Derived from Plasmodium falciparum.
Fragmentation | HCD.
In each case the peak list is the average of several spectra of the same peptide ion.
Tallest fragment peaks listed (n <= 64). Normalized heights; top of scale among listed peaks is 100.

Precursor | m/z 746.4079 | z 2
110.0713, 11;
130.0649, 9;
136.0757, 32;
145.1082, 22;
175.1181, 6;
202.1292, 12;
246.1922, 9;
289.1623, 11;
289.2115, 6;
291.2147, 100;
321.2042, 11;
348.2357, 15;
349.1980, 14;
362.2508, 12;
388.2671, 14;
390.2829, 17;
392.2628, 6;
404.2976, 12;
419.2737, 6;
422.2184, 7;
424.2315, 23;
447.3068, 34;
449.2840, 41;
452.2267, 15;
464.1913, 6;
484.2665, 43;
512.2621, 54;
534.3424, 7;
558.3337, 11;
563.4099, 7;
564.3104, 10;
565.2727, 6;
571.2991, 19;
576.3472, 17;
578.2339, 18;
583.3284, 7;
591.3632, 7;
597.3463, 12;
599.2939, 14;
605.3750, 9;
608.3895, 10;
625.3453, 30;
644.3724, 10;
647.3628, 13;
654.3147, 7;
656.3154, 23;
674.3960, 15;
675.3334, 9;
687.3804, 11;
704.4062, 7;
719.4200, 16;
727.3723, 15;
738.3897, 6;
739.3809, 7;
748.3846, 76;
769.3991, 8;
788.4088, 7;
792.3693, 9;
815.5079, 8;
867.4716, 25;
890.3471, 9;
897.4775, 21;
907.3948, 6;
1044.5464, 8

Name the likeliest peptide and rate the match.
#1 (itraq4)-GFYIYQEGVK(itraq4) (prob. 0.99)

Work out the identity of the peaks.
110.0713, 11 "?";
130.0649, 9 "?";
136.0757, 32 "immonium Y";
145.1082, 22 "tag ion";
175.1181, 6 "?";
202.1292, 12 "b_1";
246.1922, 9 "?";
289.1623, 11 "?";
289.2115, 6 "?";
291.2147, 100 "y_1";
321.2042, 11 "a_2";
348.2357, 15 "?";
349.1980, 14 "b_2";
362.2508, 12 "?";
388.2671, 14 "?";
390.2829, 17 "y_2";
392.2628, 6 "?";
404.2976, 12 "?";
419.2737, 6 "?";
422.2184, 7 "?";
424.2315, 23 "?";
447.3068, 34 "y_3";
449.2840, 41 "?";
452.2267, 15 "?";
464.1913, 6 "?";
484.2665, 43 "a_3";
512.2621, 54 "b_3";
534.3424, 7 "?";
558.3337, 11 "y_4-18";
563.4099, 7 "?";
564.3104, 10 "?";
565.2727, 6 "?";
571.2991, 19 "?";
576.3472, 17 "y_4";
578.2339, 18 "?";
583.3284, 7 "?";
591.3632, 7 "?";
597.3463, 12 "a_4";
599.2939, 14 "?";
605.3750, 9 "?";
608.3895, 10 "?";
625.3453, 30 "b_4";
644.3724, 10 "?";
647.3628, 13 "?";
654.3147, 7 "?";
656.3154, 23 "?";
674.3960, 15 "?";
675.3334, 9 "?";
687.3804, 11 "y_5-17";
704.4062, 7 "y_5";
719.4200, 16 "?";
727.3723, 15 "?";
738.3897, 6 "?";
739.3809, 7 "?";
748.3846, 76 "?";
769.3991, 8 "?";
788.4088, 7 "b_5";
792.3693, 9 "?";
815.5079, 8 "?";
867.4716, 25 "y_6";
890.3471, 9 "?";
897.4775, 21 "?";
907.3948, 6 "?";
1044.5464, 8 "?"